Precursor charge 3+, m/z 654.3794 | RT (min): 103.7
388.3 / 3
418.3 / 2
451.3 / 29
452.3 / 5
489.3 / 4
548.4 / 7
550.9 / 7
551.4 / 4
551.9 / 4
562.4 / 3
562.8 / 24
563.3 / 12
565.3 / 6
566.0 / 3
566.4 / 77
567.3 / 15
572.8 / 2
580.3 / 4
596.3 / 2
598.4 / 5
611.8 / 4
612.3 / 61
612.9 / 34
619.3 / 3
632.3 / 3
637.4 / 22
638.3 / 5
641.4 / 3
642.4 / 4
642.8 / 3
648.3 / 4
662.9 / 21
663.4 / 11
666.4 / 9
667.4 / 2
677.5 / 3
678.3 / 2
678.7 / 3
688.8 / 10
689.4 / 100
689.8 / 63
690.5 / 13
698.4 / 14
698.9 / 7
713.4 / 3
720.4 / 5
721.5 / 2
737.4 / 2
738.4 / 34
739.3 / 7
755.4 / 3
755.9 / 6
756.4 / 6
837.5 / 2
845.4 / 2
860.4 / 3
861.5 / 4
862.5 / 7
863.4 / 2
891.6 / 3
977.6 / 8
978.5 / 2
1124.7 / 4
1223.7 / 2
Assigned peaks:
m/z 451.3: y1 +K[TMTpro]
m/z 566.4: y2 +D
m/z 637.4: y3 +A
m/z 738.4: y4 +T
m/z 837.5: y5 +V
m/z 418.3: b1 +[TMTpro]-I
m/z 666.4: b3 +TF
m/z 862.5: b5 +PV
m/z 977.6: b6 +D
m/z 489.3: b6++
m/z 1124.7: b7 +F
m/z 562.8: b7++
m/z 1223.7: b8 +V
m/z 612.3: b8++
m/z 662.9: b9++ +T
m/z 698.4: b10++ +A
m/z 548.4: y2-H2O
m/z 619.3: y3-H2O
m/z 720.4: y4-H2O
m/z 689.4: b10-H2O++
m/z 452.3: y1 iso1
m/z 567.3: y2 iso1
m/z 667.4: b3 iso1
m/z 739.3: y4 iso1
m/z 863.4: b5 iso1
m/z 978.5: b6 iso1
Putative peptide: [TMTpro]-ITFPVDFVTADK[TMTpro] [95%]
Elemental formula: C80[13C]14H147N15[15N]4O25
Calculated monoisotopic mass: 1960.1167 Da
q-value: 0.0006

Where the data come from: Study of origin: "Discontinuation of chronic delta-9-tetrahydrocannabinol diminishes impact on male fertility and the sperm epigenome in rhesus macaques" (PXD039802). Sampled organism(s): Macaca mulatta. Recorded for this sample: run type: fraction series; material: seminal fluid; mixed conditions: pre-THC, moderate THC, heavy THC and post-discontinuation samples plus pooled reference. Proteins were digested with trypsin. Spectrometer: Orbitrap Fusion. Fragments were measured at unit resolution, so match them within 0.5 m/z.